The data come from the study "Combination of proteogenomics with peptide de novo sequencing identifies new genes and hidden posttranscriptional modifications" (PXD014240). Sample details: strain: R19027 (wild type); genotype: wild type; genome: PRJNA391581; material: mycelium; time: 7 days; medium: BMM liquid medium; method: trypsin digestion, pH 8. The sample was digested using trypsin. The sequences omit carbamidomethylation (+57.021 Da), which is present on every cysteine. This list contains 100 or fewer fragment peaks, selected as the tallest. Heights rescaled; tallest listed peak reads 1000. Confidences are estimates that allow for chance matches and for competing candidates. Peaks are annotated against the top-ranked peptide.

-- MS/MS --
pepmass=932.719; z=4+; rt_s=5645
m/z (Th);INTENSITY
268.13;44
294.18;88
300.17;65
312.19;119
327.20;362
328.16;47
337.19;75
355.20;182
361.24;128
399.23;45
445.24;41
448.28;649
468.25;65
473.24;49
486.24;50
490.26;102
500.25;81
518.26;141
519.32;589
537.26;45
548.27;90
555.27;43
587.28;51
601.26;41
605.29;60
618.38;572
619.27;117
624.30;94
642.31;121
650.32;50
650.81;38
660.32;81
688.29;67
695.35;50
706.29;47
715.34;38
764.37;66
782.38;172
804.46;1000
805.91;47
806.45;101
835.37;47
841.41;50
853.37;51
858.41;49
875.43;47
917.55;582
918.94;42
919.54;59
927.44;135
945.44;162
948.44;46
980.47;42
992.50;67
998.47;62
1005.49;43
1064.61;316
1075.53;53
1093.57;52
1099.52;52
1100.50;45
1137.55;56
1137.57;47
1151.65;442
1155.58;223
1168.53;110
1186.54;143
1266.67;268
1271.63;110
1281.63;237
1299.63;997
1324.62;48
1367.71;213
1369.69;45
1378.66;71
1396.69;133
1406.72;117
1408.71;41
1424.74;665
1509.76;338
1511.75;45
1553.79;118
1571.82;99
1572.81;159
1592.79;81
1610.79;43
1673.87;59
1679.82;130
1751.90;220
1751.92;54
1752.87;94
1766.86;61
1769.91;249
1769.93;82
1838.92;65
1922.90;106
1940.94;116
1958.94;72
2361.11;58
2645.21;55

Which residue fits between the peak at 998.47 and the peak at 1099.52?
Observed difference: 101.05. Matching residue: threonine (T). Residue mass: 101.05.

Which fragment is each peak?
804.46 [y7], 1299.63 [b14], 1424.74 [y13], 448.28 [y4], 519.32 [y5], 917.55 [y8], 618.38 [y6], 1151.65 [y10], 327.20 [a4], 1509.76 [b16], 1064.61 [y9], 1266.67 [y11], 1769.91 [y16], 1281.63 [b14-H2O], 1751.90 [y16-H2O], 1367.71 [y12], 355.20 [b4], 1186.54 [b13], 518.26 [b5], 927.44 [b20-H2O++], 1396.69 [b15], 1679.82 [b18-H2O], 361.24 [y3], 312.19 [int. PIT], 1553.79 [y14-H2O], 1406.72 [y13-H2O], 619.27 [int. PTFGTD], 1940.94 [b21-H2O], 1271.63 [a14], 1168.53 [b13-H2O], 490.26 [a5], 1571.82 [y14], 1752.87 [y16-NH3], 294.18 [int. PIT-H2O], 1592.79 [b17-H2O], 500.25 [b5-H2O], 337.19 [b4-H2O], 1958.94 [b21], 1378.66 [b15-H2O], 300.17 [int. LW], 1838.92 [y17-H2O], 998.47 [b11], 1766.86 [b19-H2O], 605.29 [b6], 2361.11 [b25], 1099.52 [b12], 587.28 [b6-H2O], 650.32 [b14++], 805.91 [b17++], 399.23 [int. TSLP], 1610.79 [b17], 980.47 [b11-H2O], 715.34 [b8-H2O]

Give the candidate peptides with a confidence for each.
- SGPIYSGAAGHTSLPITSSSSPTFGTDSFLWVASLTK (very high, 99%)

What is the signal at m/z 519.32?
The identity of the m/z 519.32 peak is y5: the last 5 residues (ASLTK), charge 1+.